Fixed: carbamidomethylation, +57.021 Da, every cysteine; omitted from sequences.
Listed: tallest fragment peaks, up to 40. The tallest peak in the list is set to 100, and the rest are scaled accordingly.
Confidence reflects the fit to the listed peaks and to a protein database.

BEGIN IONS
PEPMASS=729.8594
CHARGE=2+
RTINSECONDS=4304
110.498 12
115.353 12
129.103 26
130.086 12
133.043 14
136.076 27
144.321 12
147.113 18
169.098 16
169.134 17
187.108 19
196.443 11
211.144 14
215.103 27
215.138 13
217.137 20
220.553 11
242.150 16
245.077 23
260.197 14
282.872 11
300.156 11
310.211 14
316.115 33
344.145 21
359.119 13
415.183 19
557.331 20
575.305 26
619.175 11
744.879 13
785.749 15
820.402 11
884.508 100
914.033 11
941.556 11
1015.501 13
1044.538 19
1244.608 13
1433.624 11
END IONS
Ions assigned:
129.103: y1-18
130.086: y1-17
133.043: immonium C(cam)
147.113: y1
187.108: a2
215.103: b2
260.197: y2
300.156: int VAE
310.211: int PLV
316.115: int DEA
344.145: b3
415.183: b4
575.305: y5
884.508: y8
1044.538: y9
1244.608: y11
Possible peptides:
  VDEACPLVAEDLK - firm
PTMs: only the fixed ones
Chemical formula: C62H103N15O23S
Error: -2.0 ppm
Bonds covered: 7 of 12
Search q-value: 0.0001
Protein: Interferon induced protein 44c2 (LOC115597299, A0A671V8G9)
Protein's organism: Sparus aurata
Precursor neutral mass: 1457.704 Da
Residues the ladder does not order: V1-D2, P6-V8, A9-D11

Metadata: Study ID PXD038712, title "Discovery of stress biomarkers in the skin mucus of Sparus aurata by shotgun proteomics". In terms of species, the sample is from Sparus aurata. Experimental condition: material: skin mucus; treatment: hypoxia. Enzyme used for proteolysis: trypsin. Acquisition instrument: Q Exactive.